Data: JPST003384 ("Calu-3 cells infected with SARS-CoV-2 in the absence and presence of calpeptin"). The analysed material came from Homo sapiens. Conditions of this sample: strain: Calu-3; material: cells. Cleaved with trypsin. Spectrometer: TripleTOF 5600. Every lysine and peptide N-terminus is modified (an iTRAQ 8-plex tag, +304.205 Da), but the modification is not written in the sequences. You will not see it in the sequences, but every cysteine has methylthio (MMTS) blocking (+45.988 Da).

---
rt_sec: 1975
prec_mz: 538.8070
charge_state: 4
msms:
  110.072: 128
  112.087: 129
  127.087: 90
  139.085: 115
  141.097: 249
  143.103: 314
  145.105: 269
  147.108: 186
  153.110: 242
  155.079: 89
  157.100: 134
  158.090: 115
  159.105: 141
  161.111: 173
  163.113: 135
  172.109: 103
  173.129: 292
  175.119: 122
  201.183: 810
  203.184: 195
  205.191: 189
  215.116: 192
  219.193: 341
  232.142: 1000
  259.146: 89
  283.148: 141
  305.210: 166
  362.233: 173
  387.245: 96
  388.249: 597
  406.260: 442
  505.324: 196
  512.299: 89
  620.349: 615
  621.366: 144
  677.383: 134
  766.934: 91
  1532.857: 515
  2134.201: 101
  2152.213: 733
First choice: TVDGPSGKLWRDGR
Confidence: strong
Runners-up: n/a
Modifications: only the fixed ones
Elemental formula: C80[13C]14H154N28[15N]2O27
Mass error: -1.0 ppm
Share of listed intensity explained: 43%
Backbone bonds with an ion: 6 of 13
Order taken from the database: P5-D12
Assigned peaks: y2 = 232.14, precursor = 2152.21, b3 = 620.35, y11 = 1532.86, b1 = 406.26, b2 = 505.32, y2-NH3 = 215.12, b4 = 677.38, imm. R-NH3 = 112.09, y1 = 175.12, y1-NH3 = 158.09, y11++ = 766.93